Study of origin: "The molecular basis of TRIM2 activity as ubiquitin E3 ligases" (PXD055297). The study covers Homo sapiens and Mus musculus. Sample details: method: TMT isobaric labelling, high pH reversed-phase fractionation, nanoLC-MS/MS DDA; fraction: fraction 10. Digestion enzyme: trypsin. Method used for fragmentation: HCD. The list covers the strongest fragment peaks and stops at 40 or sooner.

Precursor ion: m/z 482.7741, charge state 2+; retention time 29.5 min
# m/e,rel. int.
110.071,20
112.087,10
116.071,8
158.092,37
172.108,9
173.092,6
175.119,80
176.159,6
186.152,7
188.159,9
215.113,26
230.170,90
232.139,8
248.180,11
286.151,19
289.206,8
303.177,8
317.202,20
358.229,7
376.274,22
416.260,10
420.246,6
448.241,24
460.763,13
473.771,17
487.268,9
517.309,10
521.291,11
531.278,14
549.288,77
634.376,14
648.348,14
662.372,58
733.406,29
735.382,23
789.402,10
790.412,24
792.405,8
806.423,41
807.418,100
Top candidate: [TMT6plex]-SMTLAGR (0.99)
Modified residues: a TMT 6/10/11-plex tag on the N-terminus
Calculated mass: 963.5374 Da
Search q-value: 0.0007
Protein match: Ral GTPase-activating protein subunit alpha-1 (Ralgapa1, Q6GYP7)
Protein positions: 608-614
Observed mass: 963.534 Da
Annotation:
112.087: imm R-NH3
158.092: y1-NH3
175.119: y1
215.113: y2-NH3
230.170: tag ion
232.139: y2
286.151: y3-NH3
289.206: a1
303.177: y3
317.202: b1
416.260: y4
420.246: a2
448.241: b2
473.771: precursor-H2O++
517.309: y5
521.291: a3
531.278: b3-H2O
549.288: b3
634.376: a4
648.348: y6
662.372: b4
733.406: b5